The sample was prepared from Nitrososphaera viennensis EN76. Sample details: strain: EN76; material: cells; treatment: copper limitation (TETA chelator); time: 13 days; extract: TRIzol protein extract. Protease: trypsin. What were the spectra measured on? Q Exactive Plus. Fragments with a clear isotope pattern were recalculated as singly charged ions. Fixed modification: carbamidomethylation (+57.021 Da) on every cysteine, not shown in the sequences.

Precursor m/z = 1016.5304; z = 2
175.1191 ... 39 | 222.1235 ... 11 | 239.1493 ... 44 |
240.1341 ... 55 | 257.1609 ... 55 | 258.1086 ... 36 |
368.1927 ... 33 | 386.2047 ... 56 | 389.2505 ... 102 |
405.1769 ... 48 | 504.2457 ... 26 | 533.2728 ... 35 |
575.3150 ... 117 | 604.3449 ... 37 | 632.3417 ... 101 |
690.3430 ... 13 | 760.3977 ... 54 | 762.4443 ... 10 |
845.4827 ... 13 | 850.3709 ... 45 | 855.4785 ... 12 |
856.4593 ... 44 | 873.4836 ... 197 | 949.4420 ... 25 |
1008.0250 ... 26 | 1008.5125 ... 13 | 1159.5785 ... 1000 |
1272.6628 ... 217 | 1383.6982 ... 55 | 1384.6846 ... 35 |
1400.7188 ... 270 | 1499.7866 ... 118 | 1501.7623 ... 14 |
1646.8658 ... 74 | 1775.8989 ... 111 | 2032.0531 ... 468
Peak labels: 175.1191 -> y1+ | 239.1493 -> b2-H2O+ | 240.1341 -> b2-NH3+ | 257.1609 -> b2+ | 258.1086 -> int QE | 368.1927 -> b3-H2O+ | 386.2047 -> b3+ | 389.2505 -> y3+ | 405.1769 -> int QEF | 504.2457 -> int QEFV | 533.2728 -> b4+ | 575.3150 -> y5+ | 604.3449 -> a5+ | 632.3417 -> b5+ | 690.3430 -> y6+ | 760.3977 -> b6+ | 845.4827 -> a7+ | 850.3709 -> y7+ | 855.4785 -> b7-H2O+ | 856.4593 -> b7-NH3+ | 873.4836 -> b7+ | 949.4420 -> y8+ | 1008.0250 -> precursor-NH3++ | 1159.5785 -> y10+ | 1272.6628 -> y11+ | 1383.6982 -> y12-NH3+ | 1400.7188 -> y12+ | 1499.7866 -> y13+ | 1646.8658 -> y14+ | 1775.8989 -> y15+ | 2032.0531 -> precursor+
Best hit: KQEFVQLPIVCDADTLR
ID confidence: 99%
Lower-ranked matches: nothing close
Mass error: +0.2 ppm
Bond coverage: 12 of 16
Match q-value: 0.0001
Protein match: Putative rhodanese sulfurtransferase (NVIE_025130, A0A060HUL3)
Species: Nitrososphaera viennensis
Observed mass: 2031.046 Da
Residues the ladder does not order: K1-Q2, P8-I9, A13-D14, T15-L16